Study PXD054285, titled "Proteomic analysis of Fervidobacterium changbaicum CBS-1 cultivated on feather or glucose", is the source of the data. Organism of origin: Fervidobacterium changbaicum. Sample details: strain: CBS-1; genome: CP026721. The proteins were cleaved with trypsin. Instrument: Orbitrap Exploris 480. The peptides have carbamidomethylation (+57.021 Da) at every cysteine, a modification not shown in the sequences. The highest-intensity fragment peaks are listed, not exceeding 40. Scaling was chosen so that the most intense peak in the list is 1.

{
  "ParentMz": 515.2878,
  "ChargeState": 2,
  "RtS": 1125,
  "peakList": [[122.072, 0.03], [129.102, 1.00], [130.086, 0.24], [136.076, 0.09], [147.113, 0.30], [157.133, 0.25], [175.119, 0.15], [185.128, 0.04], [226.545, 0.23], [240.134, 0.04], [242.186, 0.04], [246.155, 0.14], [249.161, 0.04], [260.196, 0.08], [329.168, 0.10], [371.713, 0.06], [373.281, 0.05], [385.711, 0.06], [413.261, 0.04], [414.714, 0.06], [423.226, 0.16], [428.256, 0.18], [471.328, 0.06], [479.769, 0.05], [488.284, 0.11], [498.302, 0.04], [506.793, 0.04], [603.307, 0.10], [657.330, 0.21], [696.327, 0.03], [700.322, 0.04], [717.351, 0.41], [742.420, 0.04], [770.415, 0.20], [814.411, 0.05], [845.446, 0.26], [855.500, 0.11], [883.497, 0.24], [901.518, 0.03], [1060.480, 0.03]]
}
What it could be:
1. ALKNDLEAR (99%)
PTMs: none
Calculated mass: 1028.5615 Da
Precursor error: -0.4 ppm
Matched intensity: 33%
Bond coverage: 7 of 8
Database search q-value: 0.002
From protein: Sulfurtransferase complex subunit TusB (dsrH, A0ABX5QQV2)
Interpreted peaks: 157.133 is a2 | 175.119 is y1 | 185.128 is b2 | 246.155 is y2 | 414.714 is y7-17^2+ | 423.226 is y7^2+ | 479.769 is y8^2+ | 488.284 is y4 | 603.307 is y5 | 700.322 is y6-17 | 717.351 is y6 | 845.446 is y7